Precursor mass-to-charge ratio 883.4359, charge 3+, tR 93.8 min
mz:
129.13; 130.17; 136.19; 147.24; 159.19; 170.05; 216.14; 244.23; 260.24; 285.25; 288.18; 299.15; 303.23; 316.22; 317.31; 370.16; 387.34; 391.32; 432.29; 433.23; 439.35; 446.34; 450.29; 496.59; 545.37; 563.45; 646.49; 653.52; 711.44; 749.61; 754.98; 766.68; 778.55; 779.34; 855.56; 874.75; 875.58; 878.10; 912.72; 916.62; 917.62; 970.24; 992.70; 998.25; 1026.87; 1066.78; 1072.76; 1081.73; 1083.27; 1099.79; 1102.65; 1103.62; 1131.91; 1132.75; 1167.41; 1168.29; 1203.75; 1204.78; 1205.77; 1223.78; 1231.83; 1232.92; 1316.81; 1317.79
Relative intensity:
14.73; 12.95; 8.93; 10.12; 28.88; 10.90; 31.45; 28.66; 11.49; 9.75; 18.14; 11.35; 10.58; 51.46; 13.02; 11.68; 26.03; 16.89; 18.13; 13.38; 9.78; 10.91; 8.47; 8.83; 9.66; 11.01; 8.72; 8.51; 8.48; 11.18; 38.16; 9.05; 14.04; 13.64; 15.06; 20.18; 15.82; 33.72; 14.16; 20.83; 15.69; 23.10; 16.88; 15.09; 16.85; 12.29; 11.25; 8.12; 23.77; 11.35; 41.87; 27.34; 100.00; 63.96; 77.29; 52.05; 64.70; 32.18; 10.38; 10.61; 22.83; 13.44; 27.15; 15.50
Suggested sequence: WEAPLIDNPDFKDDPELYVFPK - possible or WEAPLIDNPDFKDDPEIYVFPK - possible
The I/L forms fit the peaks equally well.
Fragment ions for the first candidate: 147.24 y1 | 244.23 y2 | 391.32 y3 | 653.52 y5 | 992.70 y8 | 749.61 y12++ | 855.56 y14++ | 912.72 y15++ | 970.24 y16++ | 1026.87 y17++ | 1083.27 y18++ | 1131.91 y19++ | 754.98 y19+++ | 1167.41 y20++ | 778.55 y20+++ | 1231.83 y21++ | 316.22 b2 | 387.34 b3 | 288.18 a2 | 136.19 Imm-Y | 159.19 Imm-W

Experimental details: Sample: Arabidopsis thaliana. Conditions of this sample: material: seedlings; time: 10 days old. The peptides come from proteins digested with trypsin. The mass spectrometer used for acquisition was Orbitrap Fusion. MS2 resolution: low (0.5 m/z tolerance).